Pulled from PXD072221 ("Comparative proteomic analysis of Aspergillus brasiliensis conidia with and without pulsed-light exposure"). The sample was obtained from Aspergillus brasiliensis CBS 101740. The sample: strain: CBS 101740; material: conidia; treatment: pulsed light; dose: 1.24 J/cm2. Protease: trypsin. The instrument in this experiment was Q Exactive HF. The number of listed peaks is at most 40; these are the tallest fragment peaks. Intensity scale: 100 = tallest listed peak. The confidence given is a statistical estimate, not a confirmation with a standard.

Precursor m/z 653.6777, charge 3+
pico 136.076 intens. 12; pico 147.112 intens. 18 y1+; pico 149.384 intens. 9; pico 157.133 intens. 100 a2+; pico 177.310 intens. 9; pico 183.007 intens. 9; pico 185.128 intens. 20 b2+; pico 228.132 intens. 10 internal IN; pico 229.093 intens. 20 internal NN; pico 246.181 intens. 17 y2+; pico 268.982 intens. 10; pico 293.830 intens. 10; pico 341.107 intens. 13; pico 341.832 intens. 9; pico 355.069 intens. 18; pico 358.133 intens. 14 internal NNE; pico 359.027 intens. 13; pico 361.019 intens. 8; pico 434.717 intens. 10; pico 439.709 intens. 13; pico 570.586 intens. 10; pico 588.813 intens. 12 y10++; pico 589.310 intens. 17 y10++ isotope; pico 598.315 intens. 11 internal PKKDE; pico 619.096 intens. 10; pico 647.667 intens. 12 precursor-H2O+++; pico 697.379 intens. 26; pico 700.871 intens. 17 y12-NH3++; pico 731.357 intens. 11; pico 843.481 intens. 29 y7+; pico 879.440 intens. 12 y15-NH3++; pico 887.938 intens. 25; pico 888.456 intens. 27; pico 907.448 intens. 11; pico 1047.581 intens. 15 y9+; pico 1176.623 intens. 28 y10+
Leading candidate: AINNEQLEGFPKKDEVK (fairly high)
Modified residues: none
Formula: C86H139N23O29
Calculated monoisotopic mass: 1958.0109 Da
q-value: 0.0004
Observed mass: 1958.011 Da
Order taken from the database: A1-I2, N3-L7, G9-F10, P11-E15